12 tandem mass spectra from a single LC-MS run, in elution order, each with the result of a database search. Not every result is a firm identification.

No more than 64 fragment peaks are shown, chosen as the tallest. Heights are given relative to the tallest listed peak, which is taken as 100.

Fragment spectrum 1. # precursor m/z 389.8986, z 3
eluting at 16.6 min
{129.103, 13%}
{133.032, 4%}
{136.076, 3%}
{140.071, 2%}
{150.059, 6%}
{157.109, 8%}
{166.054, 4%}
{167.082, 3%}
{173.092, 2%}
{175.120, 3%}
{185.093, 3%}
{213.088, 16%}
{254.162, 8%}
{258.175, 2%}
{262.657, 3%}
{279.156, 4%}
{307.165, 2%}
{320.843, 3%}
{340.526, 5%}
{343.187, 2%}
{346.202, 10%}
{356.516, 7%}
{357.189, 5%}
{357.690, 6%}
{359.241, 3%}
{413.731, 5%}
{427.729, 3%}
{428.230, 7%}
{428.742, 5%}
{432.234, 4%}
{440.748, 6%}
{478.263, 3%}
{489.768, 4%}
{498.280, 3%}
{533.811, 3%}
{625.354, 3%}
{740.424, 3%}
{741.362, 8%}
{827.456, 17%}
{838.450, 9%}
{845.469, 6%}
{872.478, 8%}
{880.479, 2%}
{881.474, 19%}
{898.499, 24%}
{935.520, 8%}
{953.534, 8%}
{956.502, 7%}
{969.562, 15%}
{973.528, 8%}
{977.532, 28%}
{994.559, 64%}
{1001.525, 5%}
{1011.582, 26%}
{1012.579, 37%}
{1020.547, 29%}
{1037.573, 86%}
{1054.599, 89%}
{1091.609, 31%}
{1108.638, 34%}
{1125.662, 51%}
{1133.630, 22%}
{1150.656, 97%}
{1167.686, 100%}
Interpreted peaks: 359.241 is y3 +ARL, 258.175 is y4++ +R, 1011.582 is y9, 254.162 is b2 +RP, 262.657 is b5++ +GGR, 440.748 is b8++ +ERA, 994.559 is y9-NH3, 432.234 is b8-NH3++, 1167.686 is prec
Rank 1: RPGGRERARL, 90%
Elemental formula: C47H86N22O13 | Precursor error: -0.4 ppm | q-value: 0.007 | Protein's organism: Homo sapiens | Order taken from the database: G3-R5, R9-L10

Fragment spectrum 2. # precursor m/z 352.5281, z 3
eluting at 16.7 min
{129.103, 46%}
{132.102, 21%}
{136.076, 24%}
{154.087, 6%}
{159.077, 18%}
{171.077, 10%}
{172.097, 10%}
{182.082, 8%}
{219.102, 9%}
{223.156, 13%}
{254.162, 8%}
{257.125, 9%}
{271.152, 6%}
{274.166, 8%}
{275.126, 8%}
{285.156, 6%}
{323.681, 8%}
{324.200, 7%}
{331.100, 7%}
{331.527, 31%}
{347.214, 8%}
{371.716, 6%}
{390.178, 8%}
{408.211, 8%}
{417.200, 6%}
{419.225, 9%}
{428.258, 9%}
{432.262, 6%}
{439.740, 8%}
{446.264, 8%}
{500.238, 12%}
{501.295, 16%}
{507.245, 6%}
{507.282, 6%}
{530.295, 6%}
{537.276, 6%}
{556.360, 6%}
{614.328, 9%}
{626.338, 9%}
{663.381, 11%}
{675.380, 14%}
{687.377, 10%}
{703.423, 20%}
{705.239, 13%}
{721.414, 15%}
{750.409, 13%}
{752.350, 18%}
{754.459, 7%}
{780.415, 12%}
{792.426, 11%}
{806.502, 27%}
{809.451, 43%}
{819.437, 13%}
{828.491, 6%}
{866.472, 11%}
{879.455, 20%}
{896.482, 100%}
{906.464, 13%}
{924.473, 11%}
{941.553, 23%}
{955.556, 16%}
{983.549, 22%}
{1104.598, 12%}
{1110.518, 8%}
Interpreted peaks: 132.102 is y1 +L, 271.152 is b2 +NR, 408.211 is b3 +H, 507.282 is b4 +V, 663.381 is b5 +R, 750.409 is b6 +S, 419.225 is b7++ +S, 924.473 is b8 +S, 323.681 is b5-NH3++, 819.437 is b7-H2O, 906.464 is b8-H2O, 896.482 is a8
Rank 1: NRHVRSSSL, 90%
Elemental formula: C42H74N18O14 | Precursor error: -0.7 ppm | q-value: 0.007 | Protein's organism: Homo sapiens | Order taken from the database: N1-R2

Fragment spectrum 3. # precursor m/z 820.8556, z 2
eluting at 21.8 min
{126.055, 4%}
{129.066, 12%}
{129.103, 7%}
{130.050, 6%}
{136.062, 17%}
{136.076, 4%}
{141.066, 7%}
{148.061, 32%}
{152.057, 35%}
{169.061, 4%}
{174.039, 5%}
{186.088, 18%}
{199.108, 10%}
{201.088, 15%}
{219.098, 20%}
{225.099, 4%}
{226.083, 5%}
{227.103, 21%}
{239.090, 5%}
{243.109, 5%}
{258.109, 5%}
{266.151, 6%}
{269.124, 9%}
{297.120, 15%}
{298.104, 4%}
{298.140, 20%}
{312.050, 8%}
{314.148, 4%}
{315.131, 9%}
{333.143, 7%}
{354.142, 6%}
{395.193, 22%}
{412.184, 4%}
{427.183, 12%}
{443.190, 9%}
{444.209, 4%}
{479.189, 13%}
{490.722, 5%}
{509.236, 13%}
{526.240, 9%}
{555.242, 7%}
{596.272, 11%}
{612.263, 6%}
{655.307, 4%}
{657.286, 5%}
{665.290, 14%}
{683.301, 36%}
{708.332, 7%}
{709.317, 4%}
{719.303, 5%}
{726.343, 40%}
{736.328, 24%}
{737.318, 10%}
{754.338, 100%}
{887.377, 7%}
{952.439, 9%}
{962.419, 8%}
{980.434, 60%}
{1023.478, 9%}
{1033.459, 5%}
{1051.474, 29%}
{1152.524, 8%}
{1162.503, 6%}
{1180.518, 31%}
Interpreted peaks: 148.061 is y1 +E, 219.098 is y2 +A, 333.143 is y4 +GG, 887.377 is y9, 266.151 is b3 +PPA, 395.193 is b4 +E, 509.236 is b5 +N, 596.272 is b6 +S, 683.301 is b7 +S, 754.338 is b8 +A, 980.434 is b10 +PE, 1051.474 is b11 +A, 1180.518 is b12 +E, 130.050 is y1-H2O, 201.088 is y2-H2O, 258.109 is y3-H2O, 315.131 is y4-H2O, 443.190 is y5-H2O, 665.290 is b7-H2O, 736.328 is b8-H2O, 737.318 is b8-NH3, 962.419 is b10-H2O, 1033.459 is b11-H2O, 1162.503 is b12-H2O, 655.307 is a7, 726.343 is a8, 952.439 is a10, 1023.478 is a11, 1152.524 is a12, 129.066 is internal-GA, 186.088 is internal-QG, 199.108 is internal-PE-CO, 227.103 is internal-PE, 243.109 is internal-QGG, 298.140 is internal-PAE, 314.148 is internal-QGGA, 412.184 is internal-PAEN, 427.183 is internal-PEAE, 555.242 is internal-PEAEQ, 612.263 is internal-PEAEQG
Rank 1: PPAENSSAPEAEQGGAE, 99%
Elemental formula: C66H101N19O30 | Precursor error: +0.3 ppm | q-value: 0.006 | Protein's organism: Homo sapiens | Order taken from the database: P1-A3, P9-E10

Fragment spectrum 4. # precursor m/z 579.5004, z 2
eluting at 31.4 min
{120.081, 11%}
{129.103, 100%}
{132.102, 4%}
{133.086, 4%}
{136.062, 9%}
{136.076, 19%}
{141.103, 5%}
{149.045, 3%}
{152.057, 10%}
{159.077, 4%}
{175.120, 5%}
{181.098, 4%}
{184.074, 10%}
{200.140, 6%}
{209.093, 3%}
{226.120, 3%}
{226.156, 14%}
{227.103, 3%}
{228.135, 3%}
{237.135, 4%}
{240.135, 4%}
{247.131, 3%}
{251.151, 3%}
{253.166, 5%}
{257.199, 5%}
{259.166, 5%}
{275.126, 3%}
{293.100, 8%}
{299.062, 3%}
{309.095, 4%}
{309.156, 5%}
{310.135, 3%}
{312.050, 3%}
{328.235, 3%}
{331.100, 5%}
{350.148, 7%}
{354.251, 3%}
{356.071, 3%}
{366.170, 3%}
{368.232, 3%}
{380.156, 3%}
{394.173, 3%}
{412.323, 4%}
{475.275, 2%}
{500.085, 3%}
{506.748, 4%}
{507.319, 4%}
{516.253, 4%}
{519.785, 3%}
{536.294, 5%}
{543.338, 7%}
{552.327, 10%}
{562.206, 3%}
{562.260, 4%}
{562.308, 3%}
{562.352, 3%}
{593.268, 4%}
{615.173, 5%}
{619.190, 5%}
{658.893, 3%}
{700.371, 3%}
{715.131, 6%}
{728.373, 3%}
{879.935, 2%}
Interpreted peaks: none
Rank 1: no confident match

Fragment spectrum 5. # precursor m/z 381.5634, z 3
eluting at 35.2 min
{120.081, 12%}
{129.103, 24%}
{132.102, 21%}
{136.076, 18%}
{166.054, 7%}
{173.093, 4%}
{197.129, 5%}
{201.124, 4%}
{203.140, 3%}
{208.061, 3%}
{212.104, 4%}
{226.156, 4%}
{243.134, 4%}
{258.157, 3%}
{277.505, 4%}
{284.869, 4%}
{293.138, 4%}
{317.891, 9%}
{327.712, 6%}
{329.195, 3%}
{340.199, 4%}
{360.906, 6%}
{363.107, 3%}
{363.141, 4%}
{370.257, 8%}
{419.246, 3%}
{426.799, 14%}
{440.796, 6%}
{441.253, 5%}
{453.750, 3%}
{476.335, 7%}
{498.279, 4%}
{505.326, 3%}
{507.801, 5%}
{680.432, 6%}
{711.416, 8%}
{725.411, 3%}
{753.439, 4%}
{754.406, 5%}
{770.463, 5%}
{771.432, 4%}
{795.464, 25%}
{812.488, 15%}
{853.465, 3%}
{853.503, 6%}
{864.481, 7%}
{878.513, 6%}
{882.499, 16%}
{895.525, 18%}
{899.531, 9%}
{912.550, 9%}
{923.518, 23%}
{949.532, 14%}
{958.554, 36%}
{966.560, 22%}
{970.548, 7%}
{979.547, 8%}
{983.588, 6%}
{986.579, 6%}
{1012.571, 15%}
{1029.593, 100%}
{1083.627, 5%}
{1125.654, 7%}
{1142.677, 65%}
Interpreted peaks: 132.102 is y1 +L, 203.140 is y2 +A, 986.579 is y8, 258.157 is b2 +RT, 812.488 is b6, 711.416 is y6-H2O, 795.464 is b6-NH3, 923.518 is b7-NH3, 1142.677 is prec
Rank 1: RTRELRQAL, 90%
Elemental formula: C47H87N19O14 | Precursor error: +0.3 ppm | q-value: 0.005 | Protein's organism: Homo sapiens | Order taken from the database: R3-R6

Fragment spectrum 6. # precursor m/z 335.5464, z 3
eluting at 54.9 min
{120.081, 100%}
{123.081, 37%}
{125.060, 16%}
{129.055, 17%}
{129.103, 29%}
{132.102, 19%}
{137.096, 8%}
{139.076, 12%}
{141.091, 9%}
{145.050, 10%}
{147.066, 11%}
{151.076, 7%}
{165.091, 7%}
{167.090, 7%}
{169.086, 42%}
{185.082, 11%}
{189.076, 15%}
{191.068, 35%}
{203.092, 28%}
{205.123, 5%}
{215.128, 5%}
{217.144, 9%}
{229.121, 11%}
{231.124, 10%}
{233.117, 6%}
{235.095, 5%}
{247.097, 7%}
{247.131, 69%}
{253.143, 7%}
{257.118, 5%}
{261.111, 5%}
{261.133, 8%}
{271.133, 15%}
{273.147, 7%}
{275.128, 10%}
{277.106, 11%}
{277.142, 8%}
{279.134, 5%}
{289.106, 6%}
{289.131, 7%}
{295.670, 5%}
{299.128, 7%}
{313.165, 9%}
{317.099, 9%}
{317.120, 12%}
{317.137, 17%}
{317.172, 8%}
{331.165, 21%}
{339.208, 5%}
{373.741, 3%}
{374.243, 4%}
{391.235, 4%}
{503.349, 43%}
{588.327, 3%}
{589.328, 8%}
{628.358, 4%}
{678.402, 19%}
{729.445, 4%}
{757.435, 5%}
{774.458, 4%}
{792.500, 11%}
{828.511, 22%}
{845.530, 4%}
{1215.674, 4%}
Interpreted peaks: none
Rank 1: not identified

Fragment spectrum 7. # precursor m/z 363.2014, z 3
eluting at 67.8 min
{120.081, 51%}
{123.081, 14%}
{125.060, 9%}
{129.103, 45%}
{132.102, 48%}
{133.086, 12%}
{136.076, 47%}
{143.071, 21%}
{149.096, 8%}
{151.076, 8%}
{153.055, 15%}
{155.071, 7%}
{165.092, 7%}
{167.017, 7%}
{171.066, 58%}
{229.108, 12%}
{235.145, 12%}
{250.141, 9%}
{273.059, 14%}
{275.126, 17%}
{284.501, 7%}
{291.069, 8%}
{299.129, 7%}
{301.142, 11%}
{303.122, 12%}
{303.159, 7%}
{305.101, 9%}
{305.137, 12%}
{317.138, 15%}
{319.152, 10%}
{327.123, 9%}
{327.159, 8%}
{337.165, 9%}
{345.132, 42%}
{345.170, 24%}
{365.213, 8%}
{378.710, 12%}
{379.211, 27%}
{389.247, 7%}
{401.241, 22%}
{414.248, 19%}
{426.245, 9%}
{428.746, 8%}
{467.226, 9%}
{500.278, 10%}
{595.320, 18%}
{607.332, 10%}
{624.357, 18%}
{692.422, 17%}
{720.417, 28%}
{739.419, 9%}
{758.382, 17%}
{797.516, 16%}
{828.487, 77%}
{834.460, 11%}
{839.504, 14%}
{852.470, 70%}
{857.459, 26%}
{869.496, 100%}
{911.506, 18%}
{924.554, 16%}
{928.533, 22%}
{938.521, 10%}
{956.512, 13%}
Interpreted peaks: none
Rank 1: unidentified

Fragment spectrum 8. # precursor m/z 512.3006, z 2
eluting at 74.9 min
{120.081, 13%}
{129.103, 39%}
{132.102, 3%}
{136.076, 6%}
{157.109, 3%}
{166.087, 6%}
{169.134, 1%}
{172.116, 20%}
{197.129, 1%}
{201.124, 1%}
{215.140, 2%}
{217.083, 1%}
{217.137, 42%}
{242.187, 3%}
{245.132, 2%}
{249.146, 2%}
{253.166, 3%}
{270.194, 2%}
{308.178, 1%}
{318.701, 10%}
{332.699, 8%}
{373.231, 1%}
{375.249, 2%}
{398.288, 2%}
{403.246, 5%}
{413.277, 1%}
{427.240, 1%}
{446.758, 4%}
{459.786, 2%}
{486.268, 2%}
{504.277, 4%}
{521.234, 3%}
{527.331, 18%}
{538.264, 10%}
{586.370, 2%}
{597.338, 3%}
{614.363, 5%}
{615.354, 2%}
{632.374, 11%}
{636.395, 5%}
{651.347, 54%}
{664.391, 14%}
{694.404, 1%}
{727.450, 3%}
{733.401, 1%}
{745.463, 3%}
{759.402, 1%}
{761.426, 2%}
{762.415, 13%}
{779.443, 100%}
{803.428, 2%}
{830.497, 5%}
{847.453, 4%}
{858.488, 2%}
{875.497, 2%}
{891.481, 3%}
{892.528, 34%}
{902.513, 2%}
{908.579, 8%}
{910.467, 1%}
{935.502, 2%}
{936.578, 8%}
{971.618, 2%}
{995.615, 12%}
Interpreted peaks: 132.102 is y1 +L, 270.194 is b2 +RI, 527.331 is b5 +ISG, 664.391 is b6 +H, 332.699 is b6++, 446.758 is b8++ +ID, 253.166 is b2-NH3, 636.395 is a6
Rank 1: RIISGHIDL, 25%

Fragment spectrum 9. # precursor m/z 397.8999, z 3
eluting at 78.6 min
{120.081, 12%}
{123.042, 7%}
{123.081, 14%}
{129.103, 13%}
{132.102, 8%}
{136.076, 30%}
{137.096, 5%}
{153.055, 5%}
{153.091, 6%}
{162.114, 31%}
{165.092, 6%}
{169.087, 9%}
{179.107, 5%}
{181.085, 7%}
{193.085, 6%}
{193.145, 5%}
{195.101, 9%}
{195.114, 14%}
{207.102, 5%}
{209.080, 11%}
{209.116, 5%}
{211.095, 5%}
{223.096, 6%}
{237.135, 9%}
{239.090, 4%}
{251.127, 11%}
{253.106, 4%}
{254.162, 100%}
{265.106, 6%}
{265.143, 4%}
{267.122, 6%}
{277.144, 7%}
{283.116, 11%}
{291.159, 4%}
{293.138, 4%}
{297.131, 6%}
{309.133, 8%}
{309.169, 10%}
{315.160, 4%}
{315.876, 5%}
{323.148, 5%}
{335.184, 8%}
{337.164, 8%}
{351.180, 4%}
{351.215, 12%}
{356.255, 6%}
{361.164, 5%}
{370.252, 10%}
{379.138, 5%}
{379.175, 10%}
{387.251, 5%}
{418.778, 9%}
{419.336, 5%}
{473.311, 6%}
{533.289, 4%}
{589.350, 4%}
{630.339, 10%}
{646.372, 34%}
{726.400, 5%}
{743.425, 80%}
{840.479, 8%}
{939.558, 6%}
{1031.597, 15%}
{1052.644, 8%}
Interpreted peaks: none
Rank 1: unidentified

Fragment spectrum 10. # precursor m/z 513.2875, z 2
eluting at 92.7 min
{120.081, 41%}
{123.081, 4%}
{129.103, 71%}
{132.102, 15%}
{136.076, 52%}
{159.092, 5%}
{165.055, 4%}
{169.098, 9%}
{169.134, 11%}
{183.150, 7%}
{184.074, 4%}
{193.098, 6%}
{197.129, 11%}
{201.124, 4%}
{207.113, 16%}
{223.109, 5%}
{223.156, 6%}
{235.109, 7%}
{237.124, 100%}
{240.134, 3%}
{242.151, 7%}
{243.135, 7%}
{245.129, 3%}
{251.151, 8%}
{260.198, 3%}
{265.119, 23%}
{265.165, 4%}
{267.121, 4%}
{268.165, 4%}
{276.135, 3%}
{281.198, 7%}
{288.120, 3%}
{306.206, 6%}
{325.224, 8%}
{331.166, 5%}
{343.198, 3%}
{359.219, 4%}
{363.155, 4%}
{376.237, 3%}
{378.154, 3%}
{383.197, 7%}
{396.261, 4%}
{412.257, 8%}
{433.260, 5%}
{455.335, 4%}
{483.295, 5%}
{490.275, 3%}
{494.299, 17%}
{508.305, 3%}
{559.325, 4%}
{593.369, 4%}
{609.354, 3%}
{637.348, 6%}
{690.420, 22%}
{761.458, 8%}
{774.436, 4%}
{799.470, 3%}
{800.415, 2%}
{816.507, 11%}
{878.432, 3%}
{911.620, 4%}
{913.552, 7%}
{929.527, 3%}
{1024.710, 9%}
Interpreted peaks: 132.102 is y1 +L, 494.299 is y4 +KSF, 593.369 is y5 +V, 690.420 is y6 +P, 761.458 is y7 +A, 265.119 is b2 +TY, 237.124 is a2, 169.098 is internal-AP, 169.134 is internal-PV-CO, 197.129 is internal-PV, 207.113 is internal-YA-CO, 235.109 is internal-YA, 268.165 is internal-APV, 325.224 is internal-PVK, 396.261 is internal-APVK, 412.257 is internal-PVKS, 559.325 is internal-PVKSF, 120.081 is imm F, 136.076 is imm Y
Rank 1: TYAPVKSFL, 90%
Elemental formula: C50H76N10O13 | Precursor error: +1.1 ppm | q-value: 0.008 | Protein's organism: Homo sapiens | Order taken from the database: T1-Y2, K6-F8

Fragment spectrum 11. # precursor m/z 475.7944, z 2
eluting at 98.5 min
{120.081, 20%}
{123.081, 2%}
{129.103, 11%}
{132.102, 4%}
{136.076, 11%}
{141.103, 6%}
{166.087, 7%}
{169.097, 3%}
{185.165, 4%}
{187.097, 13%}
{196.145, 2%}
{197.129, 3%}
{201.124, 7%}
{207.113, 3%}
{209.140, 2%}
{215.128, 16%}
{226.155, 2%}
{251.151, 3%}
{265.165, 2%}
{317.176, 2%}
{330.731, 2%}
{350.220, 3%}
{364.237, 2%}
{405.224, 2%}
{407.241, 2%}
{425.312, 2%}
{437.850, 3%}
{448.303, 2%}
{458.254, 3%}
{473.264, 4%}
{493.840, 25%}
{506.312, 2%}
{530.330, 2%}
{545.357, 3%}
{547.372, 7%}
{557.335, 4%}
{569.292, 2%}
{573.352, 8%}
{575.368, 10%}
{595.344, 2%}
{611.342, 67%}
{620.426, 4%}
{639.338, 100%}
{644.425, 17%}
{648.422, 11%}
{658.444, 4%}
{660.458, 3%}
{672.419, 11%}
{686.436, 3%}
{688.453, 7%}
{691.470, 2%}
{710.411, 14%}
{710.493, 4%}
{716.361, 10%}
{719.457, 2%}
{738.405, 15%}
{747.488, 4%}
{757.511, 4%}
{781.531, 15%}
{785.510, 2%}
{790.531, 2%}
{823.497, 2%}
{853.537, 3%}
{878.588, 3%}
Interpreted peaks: none
Rank 1: unassigned

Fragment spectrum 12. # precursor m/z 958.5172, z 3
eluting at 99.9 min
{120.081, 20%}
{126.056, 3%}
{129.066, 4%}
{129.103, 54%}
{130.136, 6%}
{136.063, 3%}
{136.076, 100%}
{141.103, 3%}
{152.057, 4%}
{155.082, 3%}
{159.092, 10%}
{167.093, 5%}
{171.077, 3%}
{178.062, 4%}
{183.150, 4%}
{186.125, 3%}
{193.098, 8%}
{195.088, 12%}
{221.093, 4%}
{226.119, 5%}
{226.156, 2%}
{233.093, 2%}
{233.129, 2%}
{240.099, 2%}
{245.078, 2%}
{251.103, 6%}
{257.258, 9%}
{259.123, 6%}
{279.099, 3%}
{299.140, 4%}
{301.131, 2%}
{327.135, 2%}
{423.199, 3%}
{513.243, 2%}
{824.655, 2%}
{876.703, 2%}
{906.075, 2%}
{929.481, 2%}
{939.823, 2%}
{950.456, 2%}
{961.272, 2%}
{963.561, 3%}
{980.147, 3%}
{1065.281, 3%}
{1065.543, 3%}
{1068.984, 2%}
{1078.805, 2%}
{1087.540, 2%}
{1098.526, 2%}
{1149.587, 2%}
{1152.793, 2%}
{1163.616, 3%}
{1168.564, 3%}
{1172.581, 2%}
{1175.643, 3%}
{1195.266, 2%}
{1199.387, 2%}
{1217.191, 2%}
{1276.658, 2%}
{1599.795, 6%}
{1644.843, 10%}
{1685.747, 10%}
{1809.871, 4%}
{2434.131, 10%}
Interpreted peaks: none
Rank 1: unidentified

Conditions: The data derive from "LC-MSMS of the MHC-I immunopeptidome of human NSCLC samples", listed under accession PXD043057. The sample is from Homo sapiens. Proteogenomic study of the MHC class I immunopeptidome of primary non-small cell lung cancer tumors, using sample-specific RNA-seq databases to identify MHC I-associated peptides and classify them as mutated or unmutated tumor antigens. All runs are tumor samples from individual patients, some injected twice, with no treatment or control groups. The sample: material: lung tumor tissue; clinical group: non-small cell lung carcinoma; extract: MHC class I immunoprecipitation (W6/32), eluted peptides. Peptides analyzed as is, no protease digest. Data were collected on orbitrap.